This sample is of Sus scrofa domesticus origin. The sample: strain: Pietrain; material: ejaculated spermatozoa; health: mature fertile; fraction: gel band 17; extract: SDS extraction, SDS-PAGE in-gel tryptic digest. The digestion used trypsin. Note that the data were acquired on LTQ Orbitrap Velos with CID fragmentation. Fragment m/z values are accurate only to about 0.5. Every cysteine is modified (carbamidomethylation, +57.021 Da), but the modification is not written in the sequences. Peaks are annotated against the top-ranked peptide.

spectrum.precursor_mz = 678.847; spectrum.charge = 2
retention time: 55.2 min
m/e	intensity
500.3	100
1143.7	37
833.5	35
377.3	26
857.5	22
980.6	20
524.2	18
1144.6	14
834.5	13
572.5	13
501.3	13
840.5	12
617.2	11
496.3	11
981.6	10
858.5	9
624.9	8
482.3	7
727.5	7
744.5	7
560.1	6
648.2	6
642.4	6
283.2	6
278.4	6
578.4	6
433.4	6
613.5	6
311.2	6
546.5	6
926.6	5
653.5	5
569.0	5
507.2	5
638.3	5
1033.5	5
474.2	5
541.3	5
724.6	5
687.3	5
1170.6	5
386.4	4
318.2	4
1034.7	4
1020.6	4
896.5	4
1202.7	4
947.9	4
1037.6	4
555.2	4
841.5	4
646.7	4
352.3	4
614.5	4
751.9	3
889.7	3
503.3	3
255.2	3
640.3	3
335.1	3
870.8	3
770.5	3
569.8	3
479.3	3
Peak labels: y5 = 500.3, y6 +I = 613.5, y8 +YG = 833.5, y9 +F = 980.6, y10 +Y = 1143.7, y10++ = 572.5, b3 +NVY = 377.3, b4 +F = 524.2, b5 +Y = 687.3, b6 +G = 744.5, b7 +I = 857.5, y4-NH3 = 386.4, y5-H2O = 482.3, y7-NH3 = 653.5, b4-NH3 = 507.2, b6-NH3 = 727.5, b7-NH3 = 840.5, a4 = 496.3, a8 = 926.6, y5 iso1 = 501.3, y8 iso1 = 834.5, b7-NH3 iso1 = 841.5, b7 iso1 = 858.5, y9 iso1 = 981.6, y10 iso1 = 1144.6
Best match: NVYFYGIPQGAK - 0.90
Modifications: none; Chemical formula: C65H93N15O17; Share of listed intensity explained: 69%; Measured neutral mass: 1355.679 Da; Residues the ladder does not order: N1-V2, P8-K12